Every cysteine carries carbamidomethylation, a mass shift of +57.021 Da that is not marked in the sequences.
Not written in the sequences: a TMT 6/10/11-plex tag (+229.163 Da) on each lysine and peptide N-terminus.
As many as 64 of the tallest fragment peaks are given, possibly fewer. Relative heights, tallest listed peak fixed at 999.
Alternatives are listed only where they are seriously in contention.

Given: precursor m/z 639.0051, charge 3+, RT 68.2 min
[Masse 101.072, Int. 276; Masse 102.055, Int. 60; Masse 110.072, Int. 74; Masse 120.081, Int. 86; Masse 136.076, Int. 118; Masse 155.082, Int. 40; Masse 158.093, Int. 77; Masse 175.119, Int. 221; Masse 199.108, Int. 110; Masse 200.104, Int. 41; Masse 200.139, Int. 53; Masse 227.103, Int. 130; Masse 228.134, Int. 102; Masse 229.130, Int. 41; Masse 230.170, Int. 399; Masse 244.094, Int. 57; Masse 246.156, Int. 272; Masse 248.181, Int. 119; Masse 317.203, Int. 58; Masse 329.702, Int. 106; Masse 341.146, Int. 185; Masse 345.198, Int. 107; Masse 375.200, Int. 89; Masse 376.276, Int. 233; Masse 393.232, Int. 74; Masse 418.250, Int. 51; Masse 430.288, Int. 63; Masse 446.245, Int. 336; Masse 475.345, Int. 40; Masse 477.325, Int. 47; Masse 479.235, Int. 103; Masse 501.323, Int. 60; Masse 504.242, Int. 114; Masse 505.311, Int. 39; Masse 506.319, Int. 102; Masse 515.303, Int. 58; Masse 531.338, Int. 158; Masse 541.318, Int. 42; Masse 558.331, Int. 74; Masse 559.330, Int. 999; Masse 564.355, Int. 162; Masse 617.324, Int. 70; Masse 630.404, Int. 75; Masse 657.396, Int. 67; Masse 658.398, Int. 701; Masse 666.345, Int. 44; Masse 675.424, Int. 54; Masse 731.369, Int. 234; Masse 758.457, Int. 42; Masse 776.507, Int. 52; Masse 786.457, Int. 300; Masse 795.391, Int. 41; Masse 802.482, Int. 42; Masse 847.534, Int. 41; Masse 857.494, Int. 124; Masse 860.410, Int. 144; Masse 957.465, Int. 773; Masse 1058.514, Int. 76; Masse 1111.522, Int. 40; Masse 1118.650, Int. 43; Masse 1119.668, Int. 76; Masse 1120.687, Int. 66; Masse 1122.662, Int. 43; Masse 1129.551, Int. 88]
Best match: DTLVQATPENIEEAR, confident
Modifications: only the fixed ones
Elemental formula: C78[13C]4H136N21[15N]O30
Explained intensity: 76%
Protein: Inter-alpha-trypsin inhibitor heavy chain H3 (ITIH3, A0ABI8ADJ3)
Labelled peaks:
[Masse 101.072, Int. 276 (immonium Q); Masse 102.055, Int. 60 (immonium E); Masse 110.072, Int. 74 (unknown); Masse 120.081, Int. 86 (unknown); Masse 136.076, Int. 118 (unknown); Masse 155.082, Int. 40 (unknown); Masse 158.093, Int. 77 (y1-NH3+); Masse 175.119, Int. 221 (y1+); Masse 199.108, Int. 110 (internal TP); Masse 200.104, Int. 41 (internal QA); Masse 200.139, Int. 53 (internal VQ-CO); Masse 227.103, Int. 130 (internal PE); Masse 228.134, Int. 102 (internal VQ); Masse 229.130, Int. 41 (y2-NH3+); Masse 230.170, Int. 399 (intact tag); Masse 244.094, Int. 57 (internal EN); Masse 246.156, Int. 272 (y2+); Masse 248.181, Int. 119 (unknown); Masse 317.203, Int. 58 (a1+); Masse 329.702, Int. 106 (unknown); Masse 341.146, Int. 185 (internal PEN); Masse 345.198, Int. 107 (b1+); Masse 375.200, Int. 89 (y3+); Masse 376.276, Int. 233 (unknown); Masse 393.232, Int. 74 (unknown); Masse 418.250, Int. 51 (a2+); Masse 430.288, Int. 63 (unknown); Masse 446.245, Int. 336 (b2+); Masse 475.345, Int. 40 (unknown); Masse 477.325, Int. 47 (unknown); Masse 479.235, Int. 103 (y8++); Masse 501.323, Int. 60 (unknown); Masse 504.242, Int. 114 (y4+); Masse 505.311, Int. 39 (unknown); Masse 506.319, Int. 102 (unknown); Masse 515.303, Int. 58 (unknown); Masse 531.338, Int. 158 (a3+); Masse 541.318, Int. 42 (b3-H2O+); Masse 558.331, Int. 74 (unknown); Masse 559.330, Int. 999 (b3+); Masse 564.355, Int. 162 (unknown); Masse 617.324, Int. 70 (y5+); Masse 630.404, Int. 75 (a4+); Masse 657.396, Int. 67 (unknown); Masse 658.398, Int. 701 (b4+); Masse 666.345, Int. 44 (unknown); Masse 675.424, Int. 54 (unknown); Masse 731.369, Int. 234 (y6+); Masse 758.457, Int. 42 (a5+); Masse 776.507, Int. 52 (unknown); Masse 786.457, Int. 300 (b5+); Masse 795.391, Int. 41 (unknown); Masse 802.482, Int. 42 (unknown); Masse 847.534, Int. 41 (unknown); Masse 857.494, Int. 124 (b6+); Masse 860.410, Int. 144 (y7+); Masse 957.465, Int. 773 (y8+); Masse 1058.514, Int. 76 (y9+); Masse 1111.522, Int. 40 (unknown); Masse 1118.650, Int. 43 (unknown); Masse 1119.668, Int. 76 (unknown); Masse 1120.687, Int. 66 (unknown); Masse 1122.662, Int. 43 (unknown); Masse 1129.551, Int. 88 (y10+)]

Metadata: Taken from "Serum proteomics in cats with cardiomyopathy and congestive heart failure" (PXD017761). This one is from Felis catus. Experimental condition: material: serum. Digestion: trypsin. MS instrument: Q Exactive.